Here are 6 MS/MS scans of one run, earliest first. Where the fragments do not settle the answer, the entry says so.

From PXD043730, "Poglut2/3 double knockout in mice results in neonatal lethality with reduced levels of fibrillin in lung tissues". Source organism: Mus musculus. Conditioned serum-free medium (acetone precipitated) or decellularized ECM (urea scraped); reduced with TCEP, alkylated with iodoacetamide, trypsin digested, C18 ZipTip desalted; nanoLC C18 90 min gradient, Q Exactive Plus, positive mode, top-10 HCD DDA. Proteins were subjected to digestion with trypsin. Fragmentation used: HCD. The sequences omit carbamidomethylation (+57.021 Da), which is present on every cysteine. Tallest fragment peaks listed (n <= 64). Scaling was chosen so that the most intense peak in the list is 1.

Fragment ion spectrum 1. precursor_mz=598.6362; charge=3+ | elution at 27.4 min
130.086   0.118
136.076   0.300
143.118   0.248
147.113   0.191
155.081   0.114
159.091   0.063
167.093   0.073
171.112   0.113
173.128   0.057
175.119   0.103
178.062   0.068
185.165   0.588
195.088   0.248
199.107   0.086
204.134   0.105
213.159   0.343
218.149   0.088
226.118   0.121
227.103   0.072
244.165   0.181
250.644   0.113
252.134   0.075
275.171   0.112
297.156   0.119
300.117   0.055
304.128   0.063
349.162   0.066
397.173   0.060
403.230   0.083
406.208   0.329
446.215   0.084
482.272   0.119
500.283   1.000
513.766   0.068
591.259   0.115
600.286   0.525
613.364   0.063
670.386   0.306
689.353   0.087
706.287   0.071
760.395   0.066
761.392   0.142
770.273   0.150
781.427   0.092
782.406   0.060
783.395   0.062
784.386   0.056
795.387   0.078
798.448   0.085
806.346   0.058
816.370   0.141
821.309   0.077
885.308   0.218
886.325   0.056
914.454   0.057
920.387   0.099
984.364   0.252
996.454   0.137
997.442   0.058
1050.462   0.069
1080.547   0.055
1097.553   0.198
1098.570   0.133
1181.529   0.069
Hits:
- GHPGPPGPP[Oxidation]GEQGLPGAAGK (medium)
Neutral mass: 1792.887 Da
Annotated peaks:
m/z 147.113: y1+
m/z 204.134: y2+
m/z 275.171: y3+
m/z 403.230: y5+
m/z 500.283: y6+
m/z 250.644: y6++
m/z 613.364: y7+
m/z 670.386: y8+
m/z 798.448: y9+
m/z 1097.553: y12+
m/z 195.088: b2+
m/z 349.162: b4+
m/z 446.215: b5+
m/z 600.286: b7+
m/z 996.454: b11+
m/z 1181.529: b13+
m/z 130.086: y1-NH3+
m/z 781.427: y9-NH3+
m/z 167.093: a2+
m/z 143.118: int. GL-CO
m/z 155.081: int. PG
m/z 171.112: int. GL
m/z 226.118: int. PGA
m/z 252.134: int. PGP
m/z 297.156: int. PGAA
m/z 300.117: int. P[Oxidation]GE
m/z 397.173: int. PP[Oxidation]GE
m/z 406.208: int. PGPPG

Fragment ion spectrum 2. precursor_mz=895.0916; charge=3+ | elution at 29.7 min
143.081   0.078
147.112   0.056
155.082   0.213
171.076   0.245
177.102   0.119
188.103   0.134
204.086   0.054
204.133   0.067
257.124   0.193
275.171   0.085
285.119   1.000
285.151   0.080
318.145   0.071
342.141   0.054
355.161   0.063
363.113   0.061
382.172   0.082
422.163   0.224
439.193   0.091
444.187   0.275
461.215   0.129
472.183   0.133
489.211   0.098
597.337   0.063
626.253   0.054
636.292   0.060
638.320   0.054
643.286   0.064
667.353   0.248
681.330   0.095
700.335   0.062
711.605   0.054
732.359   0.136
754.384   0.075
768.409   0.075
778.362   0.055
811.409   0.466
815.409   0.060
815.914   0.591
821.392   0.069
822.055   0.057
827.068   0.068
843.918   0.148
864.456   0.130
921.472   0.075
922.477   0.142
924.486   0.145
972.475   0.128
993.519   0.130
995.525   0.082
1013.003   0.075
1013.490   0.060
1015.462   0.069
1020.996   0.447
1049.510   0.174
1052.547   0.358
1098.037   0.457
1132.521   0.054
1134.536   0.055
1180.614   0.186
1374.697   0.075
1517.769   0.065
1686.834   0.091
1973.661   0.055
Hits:
- GFP[Oxidation]GNPGPP[Oxidation]GSP[Oxidation]GAAGHQGAIGSP[Oxidation]GPAGPR (medium)
Neutral mass: 2682.253 Da
Annotated peaks:
m/z 667.353: y7+
m/z 754.384: y8+
m/z 811.409: y9+
m/z 924.486: y10+
m/z 995.525: y11+
m/z 1052.547: y12+
m/z 1180.614: y13+
m/z 1374.697: y15+
m/z 1686.834: y19+
m/z 843.918: y19++
m/z 972.475: y22++
m/z 1020.996: y23++
m/z 1049.510: y24++
m/z 1098.037: y25++
m/z 827.068: y28+++
m/z 318.145: b3+
m/z 489.211: b5+
m/z 643.286: b7+
m/z 472.183: b5-NH3+
m/z 626.253: b7-NH3+
m/z 177.102: a2+
m/z 461.215: a5+
m/z 257.124: int. QGA
m/z 285.119: int. P[Oxidation]GN
m/z 355.161: int. PP[Oxidation]GS
m/z 382.172: int. P[Oxidation]GNP
m/z 439.193: int. P[Oxidation]GNPG

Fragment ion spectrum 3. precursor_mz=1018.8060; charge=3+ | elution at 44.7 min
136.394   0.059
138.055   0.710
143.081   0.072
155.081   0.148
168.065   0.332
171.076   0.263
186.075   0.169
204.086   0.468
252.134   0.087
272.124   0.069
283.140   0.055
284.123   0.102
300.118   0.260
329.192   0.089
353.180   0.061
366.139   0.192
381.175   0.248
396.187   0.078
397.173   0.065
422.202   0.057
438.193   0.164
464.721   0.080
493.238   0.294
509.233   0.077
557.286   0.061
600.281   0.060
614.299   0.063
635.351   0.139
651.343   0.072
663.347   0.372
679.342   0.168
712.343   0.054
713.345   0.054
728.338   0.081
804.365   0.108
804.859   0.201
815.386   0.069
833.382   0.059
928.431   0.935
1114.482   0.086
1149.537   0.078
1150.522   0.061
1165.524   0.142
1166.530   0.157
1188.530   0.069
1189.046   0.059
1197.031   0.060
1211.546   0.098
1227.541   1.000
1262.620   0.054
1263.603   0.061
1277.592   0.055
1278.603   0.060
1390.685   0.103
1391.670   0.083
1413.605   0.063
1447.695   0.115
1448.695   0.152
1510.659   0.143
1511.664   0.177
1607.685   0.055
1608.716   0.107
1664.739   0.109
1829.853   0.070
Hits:
- GLP[Oxidation]GPP[Oxidation]GAPGPQGFQGPPGEP[Oxidation]GEP[Oxidation]GGSGPMGPR (very low)
- GLP[Oxidation]GPPGAP[Oxidation]GPQGFQGPPGEP[Oxidation]GEP[Oxidation]GGSGPMGPR (very low)
The doubt is over which residue is modified.
Neutral mass: 3053.396 Da
Annotated peaks, taking the likeliest candidate:
m/z 329.192: y3+
m/z 557.286: y5+
m/z 614.299: y6+
m/z 815.386: y9+
m/z 928.431: y10+
m/z 464.721: y10++
m/z 1114.482: y12+
m/z 1227.541: y13+
m/z 1413.605: y15+
m/z 1510.659: y16+
m/z 1607.685: y17+
m/z 804.365: y17++
m/z 1664.739: y18+
m/z 1188.530: y25++
m/z 679.342: b8+
m/z 1262.620: b14+
m/z 1390.685: b15+
m/z 1447.695: b16+
m/z 651.343: a8+
m/z 252.134: int. PGP
m/z 283.140: int. GPQ
m/z 284.123: int. PGE
m/z 300.118: int. GEP[Oxidation]
m/z 381.175: int. P[Oxidation]GPP[Oxidation]
m/z 396.187: int. P[Oxidation]GAPG
m/z 397.173: int. PGEP[Oxidation]
m/z 493.238: int. PP[Oxidation]GAPG
m/z 509.233: int. P[Oxidation]GPP[Oxidation]GA
m/z 1448.695: b16+ iso1
m/z 1511.664: y16+ iso1

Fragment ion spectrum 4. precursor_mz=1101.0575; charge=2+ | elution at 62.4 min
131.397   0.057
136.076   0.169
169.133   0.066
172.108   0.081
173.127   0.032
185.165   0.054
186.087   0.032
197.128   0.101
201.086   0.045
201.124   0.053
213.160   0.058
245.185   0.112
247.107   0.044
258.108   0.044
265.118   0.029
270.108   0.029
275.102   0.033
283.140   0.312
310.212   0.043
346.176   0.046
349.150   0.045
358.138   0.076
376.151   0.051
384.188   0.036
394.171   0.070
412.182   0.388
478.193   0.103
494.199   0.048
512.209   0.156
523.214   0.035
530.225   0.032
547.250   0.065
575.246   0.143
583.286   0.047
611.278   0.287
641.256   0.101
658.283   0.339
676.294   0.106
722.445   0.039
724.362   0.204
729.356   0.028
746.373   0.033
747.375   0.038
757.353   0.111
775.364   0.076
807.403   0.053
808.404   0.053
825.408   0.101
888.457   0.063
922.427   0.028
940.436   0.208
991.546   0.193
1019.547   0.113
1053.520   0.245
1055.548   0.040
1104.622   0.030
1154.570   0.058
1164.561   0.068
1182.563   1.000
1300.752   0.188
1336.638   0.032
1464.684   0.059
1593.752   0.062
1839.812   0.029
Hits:
- DATSHVLTDLEPGQEYTVLL (high)
Calculated mass: 2200.0899 Da | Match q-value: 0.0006 | Protein's organism: Mus musculus | Neutral mass: 2200.100 Da
Annotated peaks:
m/z 245.185: y2+
m/z 1019.547: y9+
m/z 512.209: b5+
m/z 611.278: b6+
m/z 724.362: b7+
m/z 825.408: b8+
m/z 940.436: b9+
m/z 1053.520: b10+
m/z 1182.563: b11+
m/z 1336.638: b13+
m/z 1464.684: b14+
m/z 1593.752: b15+
m/z 270.108: b3-H2O+
m/z 494.199: b5-H2O+
m/z 807.403: b8-H2O+
m/z 922.427: b9-H2O+
m/z 1164.561: b11-H2O+
m/z 583.286: a6+
m/z 1154.570: a11+
m/z 173.127: int. TV-CO
m/z 185.165: int. VL-CO
m/z 186.087: int. GQ
m/z 201.124: int. TV
m/z 213.160: int. VL
m/z 247.107: int. YT-H2O
m/z 258.108: int. QE
m/z 265.118: int. YT
m/z 283.140: int. PGQ
m/z 412.182: int. EPGQ
m/z 478.193: int. GQEY
m/z 575.246: int. PGQEY
m/z 676.294: int. PGQEYT
m/z 136.076: imm(Y)
m/z 808.404: b8-H2O+ iso1

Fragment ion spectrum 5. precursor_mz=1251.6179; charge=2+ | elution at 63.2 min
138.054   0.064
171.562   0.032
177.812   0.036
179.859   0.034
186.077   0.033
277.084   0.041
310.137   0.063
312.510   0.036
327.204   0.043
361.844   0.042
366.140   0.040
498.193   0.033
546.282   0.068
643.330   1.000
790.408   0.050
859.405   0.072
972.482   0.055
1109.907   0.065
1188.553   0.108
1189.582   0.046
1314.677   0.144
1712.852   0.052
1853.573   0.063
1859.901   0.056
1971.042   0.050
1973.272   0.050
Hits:
- VVQCSDLGLDKVPWDFPPDTTL (fairly high)
Calculated mass: 2501.2148 Da | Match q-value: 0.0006 | Protein's organism: Mus musculus | Neutral mass: 2501.221 Da
Annotated peaks:
m/z 546.282: y5+
m/z 643.330: y6+
m/z 790.408: y7+
m/z 1188.553: y10+
m/z 327.204: b3+
m/z 859.405: b8+
m/z 972.482: b9+
m/z 1314.677: b12+
m/z 1712.852: b15+
m/z 1859.901: b16+

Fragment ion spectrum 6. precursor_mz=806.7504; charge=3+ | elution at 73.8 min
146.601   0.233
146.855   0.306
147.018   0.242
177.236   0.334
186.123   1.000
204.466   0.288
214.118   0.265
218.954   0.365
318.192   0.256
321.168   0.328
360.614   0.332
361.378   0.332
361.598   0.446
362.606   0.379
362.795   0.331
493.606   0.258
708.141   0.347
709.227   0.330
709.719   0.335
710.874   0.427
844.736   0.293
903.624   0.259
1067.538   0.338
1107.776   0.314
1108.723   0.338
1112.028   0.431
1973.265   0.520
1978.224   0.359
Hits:
- NVVFSPYGVSSVLAM[Oxidation]LQMTTAGK with an M+2 precursor (very low)
- NVVFSPYGVSSVLAMLQM[Oxidation]TTAGK with an M+2 precursor (very low)
The doubt is over which residue is modified.
Neutral mass: 2417.229 Da (M+2 peak)
Annotated peaks, taking the likeliest candidate:
m/z 1067.538: y10+
m/z 214.118: b2+
m/z 186.123: a2+